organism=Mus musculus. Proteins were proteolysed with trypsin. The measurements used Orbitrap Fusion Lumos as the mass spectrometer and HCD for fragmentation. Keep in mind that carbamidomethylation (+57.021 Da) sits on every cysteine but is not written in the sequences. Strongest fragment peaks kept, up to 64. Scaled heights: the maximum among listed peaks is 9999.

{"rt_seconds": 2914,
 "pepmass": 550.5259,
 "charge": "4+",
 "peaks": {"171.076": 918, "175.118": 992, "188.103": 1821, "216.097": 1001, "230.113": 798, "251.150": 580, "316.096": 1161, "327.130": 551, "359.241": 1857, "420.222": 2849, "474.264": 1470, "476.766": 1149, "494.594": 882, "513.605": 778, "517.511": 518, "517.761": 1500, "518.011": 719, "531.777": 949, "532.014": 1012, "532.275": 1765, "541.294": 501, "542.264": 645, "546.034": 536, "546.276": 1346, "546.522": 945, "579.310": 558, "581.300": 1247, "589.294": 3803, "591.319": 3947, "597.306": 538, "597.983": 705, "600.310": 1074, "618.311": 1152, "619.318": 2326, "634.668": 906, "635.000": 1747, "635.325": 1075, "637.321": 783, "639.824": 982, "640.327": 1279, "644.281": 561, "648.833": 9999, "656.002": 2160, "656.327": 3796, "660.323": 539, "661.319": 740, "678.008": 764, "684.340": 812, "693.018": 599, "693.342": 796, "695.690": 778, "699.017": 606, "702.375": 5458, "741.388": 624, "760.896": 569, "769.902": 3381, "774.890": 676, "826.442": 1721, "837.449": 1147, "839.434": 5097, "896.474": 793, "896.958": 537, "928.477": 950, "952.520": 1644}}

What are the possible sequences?
NTQGM[Oxidation]LK[GG]DTQLHLDDALR - 0.99

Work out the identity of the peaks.
175.12: y1, 188.10: a2, 216.10: b2, 230.11: int(TQ), 251.15: int(LH), 327.13: b3-NH3, 359.24: y3, 420.22: y7++, 474.26: y4, 476.77: y8++, 513.61: y12+++, 532.28: y9-NH3++, 546.03: parent-H2O++++, 546.28: parent-NH3++++, 546.52: parent-NH3++++ isotope, 589.29: y5, 591.32: y10++, 600.31: y14+++, 619.32: y15+++, 639.82: y11-H2O++, 640.33: y11-NH3++, 644.28: b6-NH3, 648.83: y11++, 695.69: y17+++, 702.38: y6, 760.90: y12-H2O++, 769.90: y12++, 826.44: y13++, 839.43: y7, 896.47: y15-CH4SO++, 928.48: y15++, 952.52: y8